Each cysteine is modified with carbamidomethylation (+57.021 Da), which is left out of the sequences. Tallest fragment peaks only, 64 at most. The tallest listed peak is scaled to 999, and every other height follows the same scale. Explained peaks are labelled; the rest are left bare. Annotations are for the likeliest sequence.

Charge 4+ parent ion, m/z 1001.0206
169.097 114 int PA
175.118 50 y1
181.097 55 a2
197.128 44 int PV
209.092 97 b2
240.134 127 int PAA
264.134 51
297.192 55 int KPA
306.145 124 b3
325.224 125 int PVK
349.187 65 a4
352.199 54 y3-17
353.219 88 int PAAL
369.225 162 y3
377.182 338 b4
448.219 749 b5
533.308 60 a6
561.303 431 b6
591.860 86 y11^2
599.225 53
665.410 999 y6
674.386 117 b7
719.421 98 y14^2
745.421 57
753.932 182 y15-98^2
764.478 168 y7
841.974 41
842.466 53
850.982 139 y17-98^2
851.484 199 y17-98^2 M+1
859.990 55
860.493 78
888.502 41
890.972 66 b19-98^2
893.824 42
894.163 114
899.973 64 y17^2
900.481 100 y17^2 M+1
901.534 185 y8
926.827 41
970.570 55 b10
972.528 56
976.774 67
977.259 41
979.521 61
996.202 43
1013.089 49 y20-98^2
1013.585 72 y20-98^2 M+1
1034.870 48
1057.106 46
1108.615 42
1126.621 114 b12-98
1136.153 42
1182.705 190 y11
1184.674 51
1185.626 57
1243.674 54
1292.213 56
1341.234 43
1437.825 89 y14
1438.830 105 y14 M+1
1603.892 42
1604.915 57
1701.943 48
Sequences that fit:
  [-17.0265]-QPPAALIKPASS[+79.9663]PPSQSASPVKPPS[+79.9663]PGTPALHVPAKPPR	weak, 55%
  [-17.0265]-QPPAALIKPASSPPSQSAS[+79.9663]PVKPPS[+79.9663]PGTPALHVPAKPPR	very weak, 20%
  [-17.0265]-QPPAALIKPAS[+79.9663]SPPSQSASPVKPPS[+79.9663]PGTPALHVPAKPPR	very weak, 15%
Positional isomers that this scan does not fully resolve.
Source protein: Caskin-1 (Caskin1, Q6P9K8) | Taxon: Mus musculus

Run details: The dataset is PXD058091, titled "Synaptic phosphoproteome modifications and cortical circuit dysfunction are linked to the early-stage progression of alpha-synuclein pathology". Origin (species): Mus musculus. Sample details: strain: C57; material: sensorimotor cortex homogenate; treatment: monomeric alpha-synuclein (control); time: 3 months post-injection; extract: phosphopeptide enrichment (PolyMAC). Protease for the digest: trypsin. Which instrument and fragmentation? Orbitrap Fusion Lumos and HCD.